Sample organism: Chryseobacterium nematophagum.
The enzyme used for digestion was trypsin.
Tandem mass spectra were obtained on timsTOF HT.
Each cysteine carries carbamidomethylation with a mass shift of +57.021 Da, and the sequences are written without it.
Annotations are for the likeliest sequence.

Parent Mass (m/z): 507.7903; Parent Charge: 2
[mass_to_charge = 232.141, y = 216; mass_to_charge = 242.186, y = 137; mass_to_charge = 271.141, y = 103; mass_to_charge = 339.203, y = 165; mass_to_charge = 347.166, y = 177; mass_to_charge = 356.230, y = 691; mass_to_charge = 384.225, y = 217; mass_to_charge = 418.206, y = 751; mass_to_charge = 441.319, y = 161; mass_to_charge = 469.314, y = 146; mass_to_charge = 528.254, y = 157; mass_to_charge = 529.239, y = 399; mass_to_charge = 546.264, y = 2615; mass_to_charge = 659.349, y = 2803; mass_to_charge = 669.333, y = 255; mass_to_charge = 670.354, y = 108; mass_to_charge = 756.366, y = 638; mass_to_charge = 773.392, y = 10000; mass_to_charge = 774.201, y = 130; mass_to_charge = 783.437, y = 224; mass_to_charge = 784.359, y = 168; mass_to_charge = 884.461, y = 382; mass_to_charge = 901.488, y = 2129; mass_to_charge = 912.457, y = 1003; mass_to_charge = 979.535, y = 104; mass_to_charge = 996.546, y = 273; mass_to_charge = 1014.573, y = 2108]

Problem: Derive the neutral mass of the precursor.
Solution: 1013.566 Da, i.e. (m/z − 1.00728) × 2.

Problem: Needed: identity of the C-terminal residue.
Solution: R = arginine.

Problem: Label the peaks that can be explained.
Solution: y2 at 232.141, b2 at 242.186, b3-NH3 at 339.203, y3 at 347.166, b3 at 356.230, y4 at 418.206, a4 at 441.319, b4 at 469.314, y5-H2O at 528.254, y5-NH3 at 529.239, y5 at 546.264, y6 at 659.349, y7-NH3 at 756.366, y7 at 773.392, b7 at 783.437, y8-NH3 at 884.461, y8 at 901.488, precursor at 1014.573

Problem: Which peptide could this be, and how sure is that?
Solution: LKNIQADGR, probability 0.99

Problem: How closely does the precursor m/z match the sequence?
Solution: The expected m/z is 507.7882, making the error +4.2 ppm.

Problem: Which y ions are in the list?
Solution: y2, y3, y4, y5, y6, y7 and y8.